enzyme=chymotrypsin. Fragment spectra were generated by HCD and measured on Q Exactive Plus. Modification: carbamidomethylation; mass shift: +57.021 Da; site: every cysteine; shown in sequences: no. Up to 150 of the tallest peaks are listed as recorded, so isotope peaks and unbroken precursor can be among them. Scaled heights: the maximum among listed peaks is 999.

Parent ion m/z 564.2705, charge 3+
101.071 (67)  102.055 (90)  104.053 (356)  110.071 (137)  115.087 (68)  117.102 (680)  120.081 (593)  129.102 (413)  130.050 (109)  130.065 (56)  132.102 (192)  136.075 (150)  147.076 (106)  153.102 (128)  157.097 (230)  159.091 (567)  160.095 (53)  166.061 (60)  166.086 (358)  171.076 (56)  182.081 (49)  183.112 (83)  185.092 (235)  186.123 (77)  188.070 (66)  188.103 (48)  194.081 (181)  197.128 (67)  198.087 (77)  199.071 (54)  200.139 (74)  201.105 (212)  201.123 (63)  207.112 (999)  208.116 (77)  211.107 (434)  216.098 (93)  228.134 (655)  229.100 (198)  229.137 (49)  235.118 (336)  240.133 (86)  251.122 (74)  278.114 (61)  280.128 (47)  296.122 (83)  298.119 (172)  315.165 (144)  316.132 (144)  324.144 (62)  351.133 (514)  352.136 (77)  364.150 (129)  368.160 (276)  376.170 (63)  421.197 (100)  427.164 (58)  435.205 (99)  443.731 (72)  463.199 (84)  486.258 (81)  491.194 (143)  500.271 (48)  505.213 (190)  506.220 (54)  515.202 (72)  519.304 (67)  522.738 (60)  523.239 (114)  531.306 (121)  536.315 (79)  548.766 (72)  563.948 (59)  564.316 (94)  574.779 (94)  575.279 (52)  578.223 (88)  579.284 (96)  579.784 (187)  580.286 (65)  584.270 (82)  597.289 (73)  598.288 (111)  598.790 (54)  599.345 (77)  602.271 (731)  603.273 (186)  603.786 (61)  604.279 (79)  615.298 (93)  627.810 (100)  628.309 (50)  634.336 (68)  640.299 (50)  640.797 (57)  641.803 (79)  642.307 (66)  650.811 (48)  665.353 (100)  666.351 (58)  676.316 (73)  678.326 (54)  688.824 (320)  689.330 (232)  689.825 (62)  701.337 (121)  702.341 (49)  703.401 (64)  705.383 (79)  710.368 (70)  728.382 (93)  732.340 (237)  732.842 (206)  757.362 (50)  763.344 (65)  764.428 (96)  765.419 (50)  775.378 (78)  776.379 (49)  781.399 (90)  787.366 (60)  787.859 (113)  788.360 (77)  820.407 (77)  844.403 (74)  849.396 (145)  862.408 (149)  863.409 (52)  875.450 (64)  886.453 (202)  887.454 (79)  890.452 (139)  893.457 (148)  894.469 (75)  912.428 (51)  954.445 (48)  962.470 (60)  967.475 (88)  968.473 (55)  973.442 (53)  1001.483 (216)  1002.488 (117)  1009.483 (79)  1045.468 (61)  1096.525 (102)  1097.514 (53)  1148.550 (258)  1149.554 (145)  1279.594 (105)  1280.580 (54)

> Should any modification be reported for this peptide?
No modification to report.

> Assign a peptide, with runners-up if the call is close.
VQSPMFDGKVPHWY (99%)

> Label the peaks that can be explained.
602.271	y4
228.134	b2
120.081	immonium F
159.091	immonium W
211.107	b2-NH3
104.053	immonium M
688.824	y11²⁺
368.160	y2
1148.550	y9
732.340	y12²⁺
689.330	y11²⁺ isotope
1001.483	y8
732.842	y12²⁺ isotope
886.453	y7
505.213	y3
603.273	y4 isotope
298.119	int SPM-H2O
136.075	immonium Y
1149.554	y9 isotope
315.165	b3
316.132	int SPM
491.194	int PMFD
110.071	immonium H
701.337	y5
1002.488	y8 isotope
787.859	y13-NH3²⁺
1279.594	y10
421.197	int PHW
574.779	y9²⁺
463.199	int SPMF
887.454	y7 isotope
604.279	y4 2nd isotope
788.360	y13-NH3²⁺ isotope
200.139	a2
443.731	y7²⁺
101.071	immonium Q
376.170	int PMF
689.825	y11²⁺ 2nd isotope
787.366	y13-H2O²⁺
640.797	y10²⁺ isotope
506.220	y3 isotope
973.442	b9-NH3
160.095	immonium W isotope
575.279	y9²⁺ isotope
640.299	y10²⁺
229.137	b2 isotope
702.341	y5 isotope
182.081	y1

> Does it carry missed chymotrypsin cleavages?
Missed cleavage count: 2; located after F6 and W13.

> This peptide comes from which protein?
Poly [ADP-ribose] polymerase 1 (PARP1, P09874), residues 39 to 52.

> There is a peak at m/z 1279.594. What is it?
m/z 1279.594, ion y10, the last 10 residues (MFDGKVPHWY), charge 1+.